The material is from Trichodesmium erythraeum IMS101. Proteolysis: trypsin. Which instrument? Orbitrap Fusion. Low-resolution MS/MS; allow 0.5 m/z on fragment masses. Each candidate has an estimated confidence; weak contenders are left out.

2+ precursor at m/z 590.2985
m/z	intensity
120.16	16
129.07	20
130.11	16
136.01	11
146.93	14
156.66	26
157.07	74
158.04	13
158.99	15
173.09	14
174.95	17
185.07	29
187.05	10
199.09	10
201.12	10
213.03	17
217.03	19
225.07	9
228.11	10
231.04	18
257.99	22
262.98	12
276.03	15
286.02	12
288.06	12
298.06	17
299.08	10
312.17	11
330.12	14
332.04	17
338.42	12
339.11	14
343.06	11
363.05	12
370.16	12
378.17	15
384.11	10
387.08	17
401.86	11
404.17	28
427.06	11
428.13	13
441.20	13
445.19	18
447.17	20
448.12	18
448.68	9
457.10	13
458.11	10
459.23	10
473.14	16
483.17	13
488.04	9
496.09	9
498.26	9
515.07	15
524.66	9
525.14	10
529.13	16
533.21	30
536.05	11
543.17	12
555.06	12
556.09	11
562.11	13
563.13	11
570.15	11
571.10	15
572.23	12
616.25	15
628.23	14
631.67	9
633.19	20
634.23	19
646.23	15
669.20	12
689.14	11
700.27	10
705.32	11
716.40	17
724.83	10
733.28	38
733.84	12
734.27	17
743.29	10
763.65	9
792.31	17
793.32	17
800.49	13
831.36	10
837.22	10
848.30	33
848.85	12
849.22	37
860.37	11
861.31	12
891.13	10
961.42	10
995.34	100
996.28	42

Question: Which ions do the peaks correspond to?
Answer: y2+ +EK at 276.03; y3+ +Q at 404.17; y4+ +E at 533.21; y5+ +L at 646.23; y6+ +S at 733.28; y7+ +D at 848.30; y8+ +F at 995.34; b2+ +AI at 185.07; b3+ +F at 332.04; b4+ +D at 447.17; y1-H2O+ at 129.07; y3-NH3+ at 387.08; y5-H2O+ at 628.23; a2+ at 157.07; y8+ 13C at 996.28

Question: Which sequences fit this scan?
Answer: AIFDSLEQEK (99%)

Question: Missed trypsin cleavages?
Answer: No missed sites.

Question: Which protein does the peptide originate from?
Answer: Uncharacterized protein (Tery_4248, Q10WX6), residues 447 to 456.

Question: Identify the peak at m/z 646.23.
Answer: mz=646.23; ion=y5+; description=the last 5 residues (LEQEK), charge 1+

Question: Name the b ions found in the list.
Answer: b2, b3 and b4.